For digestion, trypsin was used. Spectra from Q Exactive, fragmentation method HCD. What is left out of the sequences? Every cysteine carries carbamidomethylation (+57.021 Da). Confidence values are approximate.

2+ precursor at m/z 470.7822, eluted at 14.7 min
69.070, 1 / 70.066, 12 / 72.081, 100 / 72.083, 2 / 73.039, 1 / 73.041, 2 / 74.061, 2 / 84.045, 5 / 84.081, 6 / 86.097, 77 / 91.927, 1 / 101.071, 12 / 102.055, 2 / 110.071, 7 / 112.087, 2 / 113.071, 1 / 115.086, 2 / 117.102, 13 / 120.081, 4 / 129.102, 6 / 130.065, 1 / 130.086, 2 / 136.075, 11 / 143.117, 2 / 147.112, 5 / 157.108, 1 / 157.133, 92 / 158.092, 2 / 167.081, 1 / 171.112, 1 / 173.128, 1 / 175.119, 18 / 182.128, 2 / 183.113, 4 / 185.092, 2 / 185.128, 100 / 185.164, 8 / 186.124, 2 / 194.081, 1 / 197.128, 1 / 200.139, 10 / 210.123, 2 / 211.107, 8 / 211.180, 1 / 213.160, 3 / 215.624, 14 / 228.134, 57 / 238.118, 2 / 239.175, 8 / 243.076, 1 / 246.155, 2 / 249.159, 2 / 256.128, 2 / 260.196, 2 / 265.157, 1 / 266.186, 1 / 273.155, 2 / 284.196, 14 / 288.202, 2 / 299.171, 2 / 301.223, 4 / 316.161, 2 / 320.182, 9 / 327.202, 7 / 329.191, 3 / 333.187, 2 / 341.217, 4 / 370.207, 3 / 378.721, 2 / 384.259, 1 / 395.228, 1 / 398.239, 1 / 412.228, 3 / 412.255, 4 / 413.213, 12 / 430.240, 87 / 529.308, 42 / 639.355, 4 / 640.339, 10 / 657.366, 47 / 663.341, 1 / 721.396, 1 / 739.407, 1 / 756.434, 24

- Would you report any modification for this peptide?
  None.

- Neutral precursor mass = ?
  The value is 939.550 Da, the product of (m/z − 1.00728) and 2.

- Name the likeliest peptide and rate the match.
  1. ALVQVPSAR (99%)

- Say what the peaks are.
  185.128  b2
72.081  Imm-V
157.133  a2
430.240  y4
86.097  Imm-L/I
228.134  int(VQ)
657.366  y6
529.308  y5
756.434  y7
175.119  y1
284.196  b3
215.624  y4^2
70.066  Imm-P
101.071  Imm-Q
413.213  y4-NH3
200.139  int(VQ-CO)
640.339  y6-NH3
320.182  y6-H2O^2
185.164  int(LV-CO)
327.202  int(VQV)
84.045  Imm-Q-NH3
412.255  b4
639.355  y6-H2O
341.217  int(LVQ)
213.160  int(LV)
370.207  y7-NH3^2
412.228  y4-H2O
158.092  y1-NH3
256.128  int(PSA)
185.092  int(PS)
112.087  Imm-R-NH3
378.721  y7^2
333.187  y3
246.155  y2
316.161  y3-NH3
238.118  int(PSA-H2O)
197.128  int(VP)
265.157  y5^2
167.081  int(PS-H2O)
739.407  y7-NH3
266.186  b3-H2O
384.259  a4
395.228  b4-NH3
157.108  y1-H2O

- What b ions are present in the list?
  b2, b3 and b4.